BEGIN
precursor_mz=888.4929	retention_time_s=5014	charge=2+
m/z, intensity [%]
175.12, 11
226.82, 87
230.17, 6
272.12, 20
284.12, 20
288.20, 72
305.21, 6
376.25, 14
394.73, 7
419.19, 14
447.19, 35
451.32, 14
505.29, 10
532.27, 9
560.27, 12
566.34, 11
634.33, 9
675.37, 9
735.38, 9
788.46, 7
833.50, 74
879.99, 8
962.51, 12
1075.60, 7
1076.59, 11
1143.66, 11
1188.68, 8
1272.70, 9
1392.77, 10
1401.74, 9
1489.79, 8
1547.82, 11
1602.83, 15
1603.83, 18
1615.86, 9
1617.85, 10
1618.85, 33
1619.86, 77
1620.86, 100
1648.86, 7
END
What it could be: {"(+304.21)-AEETLNLIANDIR": "favoured", "(+304.21)-AEETLNLIANDLR": "outside chance"}
The sequence fits with Ile and with Leu.
Peak assignments (first sequence):
175.12 y1
288.20 y2
305.21 whole tag
376.25 b1
505.29 b2
634.33 b3
735.38 b4
879.99 parent-NH3++
962.51 b6
1075.60 b7
1188.68 b8

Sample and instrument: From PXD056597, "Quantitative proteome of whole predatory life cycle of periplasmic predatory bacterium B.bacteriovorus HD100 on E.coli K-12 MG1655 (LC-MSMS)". The origin of the sample is Bdellovibrio bacteriovorus HD100. Sample conditions: strain: HD100 and K-12 MG1655; material: cell pellet; genotype: wild type; medium: Ca/HEPES buffer. Enzyme: trypsin. Instrument | Orbitrap Fusion Lumos.